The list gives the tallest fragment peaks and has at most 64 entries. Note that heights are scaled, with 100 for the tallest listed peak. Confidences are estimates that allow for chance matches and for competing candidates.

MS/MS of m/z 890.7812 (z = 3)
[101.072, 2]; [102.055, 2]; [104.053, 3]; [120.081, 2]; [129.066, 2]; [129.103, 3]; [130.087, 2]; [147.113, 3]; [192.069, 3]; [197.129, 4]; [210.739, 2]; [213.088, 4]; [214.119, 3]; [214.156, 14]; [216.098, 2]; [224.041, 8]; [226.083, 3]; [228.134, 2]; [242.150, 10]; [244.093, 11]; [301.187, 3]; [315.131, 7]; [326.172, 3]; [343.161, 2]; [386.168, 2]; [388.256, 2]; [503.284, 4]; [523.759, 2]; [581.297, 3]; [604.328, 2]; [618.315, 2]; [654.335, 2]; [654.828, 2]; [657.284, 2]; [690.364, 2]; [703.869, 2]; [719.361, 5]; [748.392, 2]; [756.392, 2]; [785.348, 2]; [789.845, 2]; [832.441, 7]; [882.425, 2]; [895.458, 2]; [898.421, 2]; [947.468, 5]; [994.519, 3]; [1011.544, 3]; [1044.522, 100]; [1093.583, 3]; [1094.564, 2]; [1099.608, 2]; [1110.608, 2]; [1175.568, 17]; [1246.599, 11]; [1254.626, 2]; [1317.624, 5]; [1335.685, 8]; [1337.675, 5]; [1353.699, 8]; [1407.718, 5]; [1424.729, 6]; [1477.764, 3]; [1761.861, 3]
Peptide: QILNEKGEVVNEAAMPDLTDDQLK, probability 99%
Modifications: none | Formula: C113H188N30O42S | Calculated mass: 2669.3218 Da | Share of listed intensity explained: 83% | Backbone bonds with an ion: 14 of 23 | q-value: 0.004 | Measured neutral mass: 2669.322 Da | Peptide ends: one end was not made by the enzyme
What each peak is:
| m/z | ion |
|---|---|
| 147.113 | y1 |
| 388.256 | y3 |
| 503.284 | y4 |
| 618.315 | y5 |
| 719.361 | y6 |
| 832.441 | y7 |
| 947.468 | y8 |
| 1044.522 | y9 |
| 1175.568 | y10 |
| 1246.599 | y11 |
| 1317.624 | y12 |
| 242.150 | b2 |
| 1011.544 | b9 |
| 1110.608 | b10 |
| 1353.699 | b12 |
| 1424.729 | b13 |
| 748.392 | b14^2 |
| 129.103 | y1-H2O |
| 130.087 | y1-NH3 |
| 581.297 | b5-NH3 |
| 895.458 | b8-NH3 |
| 994.519 | b9-NH3 |
| 1093.583 | b10-NH3 |
| 1335.685 | b12-H2O |
| 1407.718 | b13-NH3 |
| 703.869 | b13-H2O^2 |
| 1477.764 | b14-H2O |
| 101.072 | a1 |
| 214.156 | a2 |
| 213.088 | internal-PD |
| 214.119 | internal-VN |
| 216.098 | internal-NE-CO |
| 226.083 | internal-NE-H2O |
| 228.134 | internal-LN |
| 244.093 | internal-NE |
| 315.131 | internal-NEA |
| 326.172 | internal-PDL |
| 343.161 | internal-VNE |
| 386.168 | internal-NEAA |
| 102.055 | imm E |
| 104.053 | imm M |

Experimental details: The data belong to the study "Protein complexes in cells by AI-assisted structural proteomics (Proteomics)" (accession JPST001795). This sample is of Bacillus subtilis subsp. subtilis str. 168 origin. Enzyme used for proteolysis: trypsin. The instrument was Q Exactive.